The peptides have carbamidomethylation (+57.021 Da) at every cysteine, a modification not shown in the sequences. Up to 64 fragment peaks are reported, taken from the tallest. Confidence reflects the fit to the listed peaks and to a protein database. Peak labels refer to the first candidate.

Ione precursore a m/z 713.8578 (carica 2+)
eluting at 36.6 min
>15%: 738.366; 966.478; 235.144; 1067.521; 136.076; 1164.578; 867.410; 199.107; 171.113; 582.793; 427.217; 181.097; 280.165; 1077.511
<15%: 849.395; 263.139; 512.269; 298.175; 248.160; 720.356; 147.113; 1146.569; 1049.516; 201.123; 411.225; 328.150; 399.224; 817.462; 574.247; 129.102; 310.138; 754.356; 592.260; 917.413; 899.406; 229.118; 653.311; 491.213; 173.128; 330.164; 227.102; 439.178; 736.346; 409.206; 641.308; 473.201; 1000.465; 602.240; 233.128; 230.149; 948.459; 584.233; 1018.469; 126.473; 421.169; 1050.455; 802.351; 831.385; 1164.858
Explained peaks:
ion	m/z
y6	738.366
y8	966.478
a2	235.144
y9	1067.521
immonium Y	136.076
y10	1164.578
y7	867.410
internal PT	199.107
internal PT-CO	171.113
y10^2	582.793
internal PTVE	427.217
internal PT-H2O	181.097
internal PTV-H2O	280.165
y7-H2O	849.395
b2	263.139
y4	512.269
internal PTV	298.175
y2	248.160
y6-H2O	720.356
y1	147.113
y10-H2O	1146.569
y9-H2O	1049.516
internal TV	201.123
y3	411.225
internal PET	328.150
y1-H2O	129.102
internal PET-H2O	310.138
internal PETYT	592.260
internal VE	229.118
internal PTVEPE	653.311
internal PETY	491.213
internal TV-CO	173.128
internal TVE	330.164
internal EP	227.102
y5	641.308
y2-H2O	230.149
y8-H2O	948.459
Potential peptides:
1) VYPTVEPETYTK (99%)
PTMs: none | Elemental formula: C66H99N13O22 | Calculated monoisotopic mass: 1425.7028 Da | Explained intensity: 92% | Bond coverage: 10 of 11 | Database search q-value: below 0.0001 | From protein: Oxidoreductase (SMACR_07984, A0A8S8ZMN3) | Organism: Sordaria macrospora | Precursor neutral mass: 1425.701 Da

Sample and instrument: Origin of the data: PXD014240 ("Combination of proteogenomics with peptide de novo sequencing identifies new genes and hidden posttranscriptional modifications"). Sample organism: Sordaria macrospora. Sample details: strain: R19027 (wild type); genotype: wild type; genome: PRJNA391581; material: mycelium; time: 7 days; medium: BMM liquid medium; method: trypsin digestion, pH 8. Protease: trypsin.